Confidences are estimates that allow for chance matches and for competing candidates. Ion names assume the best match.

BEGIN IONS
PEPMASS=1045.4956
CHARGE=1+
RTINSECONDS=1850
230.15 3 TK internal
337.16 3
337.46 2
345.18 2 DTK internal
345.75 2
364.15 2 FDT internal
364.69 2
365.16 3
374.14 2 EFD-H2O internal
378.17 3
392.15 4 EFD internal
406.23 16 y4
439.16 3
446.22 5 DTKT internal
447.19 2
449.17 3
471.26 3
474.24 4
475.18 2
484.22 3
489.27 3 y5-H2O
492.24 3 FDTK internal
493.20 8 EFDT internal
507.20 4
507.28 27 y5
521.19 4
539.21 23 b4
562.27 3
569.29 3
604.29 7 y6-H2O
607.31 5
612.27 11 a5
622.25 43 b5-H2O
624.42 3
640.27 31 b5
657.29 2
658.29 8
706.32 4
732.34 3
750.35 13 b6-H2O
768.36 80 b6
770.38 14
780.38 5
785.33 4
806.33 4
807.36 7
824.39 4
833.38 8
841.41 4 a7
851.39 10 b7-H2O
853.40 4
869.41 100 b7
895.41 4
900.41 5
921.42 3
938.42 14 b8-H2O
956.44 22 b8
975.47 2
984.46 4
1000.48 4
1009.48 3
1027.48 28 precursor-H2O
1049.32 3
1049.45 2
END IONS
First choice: FEFDTKTSA
Posterior probability: 99%
Calculated monoisotopic mass: 1044.4764 Da; Share of listed intensity explained: 75%; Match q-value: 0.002; Source protein: Ubiquitin carboxyl-terminal hydrolase isozyme L5 (UCHL5, Q9Y5K5); Organism: Homo sapiens; Neutral mass: 1044.488 Da

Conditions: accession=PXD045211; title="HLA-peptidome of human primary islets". Sampled organism(s): Homo sapiens. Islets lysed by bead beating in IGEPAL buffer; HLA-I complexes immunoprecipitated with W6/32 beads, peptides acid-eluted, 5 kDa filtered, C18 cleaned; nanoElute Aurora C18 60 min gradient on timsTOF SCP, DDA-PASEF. Conditions of this sample: material: pancreatic islets; clinical group: non-diabetic donor; treatment: none (untreated); extract: HLA class I-bound peptides (W6/32 immunoprecipitation). The peptides were measured without protease digestion. The data come from timsTOF SCP.